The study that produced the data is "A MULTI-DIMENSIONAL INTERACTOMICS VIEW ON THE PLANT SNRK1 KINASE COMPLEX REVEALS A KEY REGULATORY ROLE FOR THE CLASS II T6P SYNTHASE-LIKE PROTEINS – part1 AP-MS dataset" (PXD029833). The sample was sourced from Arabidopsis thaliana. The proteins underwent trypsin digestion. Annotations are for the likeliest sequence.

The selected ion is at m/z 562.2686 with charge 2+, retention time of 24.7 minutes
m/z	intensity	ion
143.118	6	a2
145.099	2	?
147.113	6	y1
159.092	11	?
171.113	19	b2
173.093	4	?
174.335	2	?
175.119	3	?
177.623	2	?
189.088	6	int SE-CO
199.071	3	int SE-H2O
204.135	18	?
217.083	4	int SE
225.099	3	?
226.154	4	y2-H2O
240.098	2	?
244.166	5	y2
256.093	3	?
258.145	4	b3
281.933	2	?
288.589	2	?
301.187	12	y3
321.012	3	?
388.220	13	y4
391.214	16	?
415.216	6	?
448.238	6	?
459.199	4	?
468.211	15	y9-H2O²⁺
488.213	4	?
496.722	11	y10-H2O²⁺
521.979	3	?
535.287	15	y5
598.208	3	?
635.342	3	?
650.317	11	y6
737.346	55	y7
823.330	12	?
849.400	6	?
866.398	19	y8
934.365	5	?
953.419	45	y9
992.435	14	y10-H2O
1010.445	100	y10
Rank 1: LGSESDFSGPK
Assignment confidence: 0.99
Modified residues: none; Mass error: +3.0 ppm; Share of listed intensity explained: 75%; Source protein: Probable alpha,alpha-trehalose-phosphate synthase [UDP-forming] 7 (TPS7, Q9LMI0); Location: 456-466; Measured neutral mass: 1122.523 Da; Peptide ends: one end was not made by the enzyme; Order taken from the database: none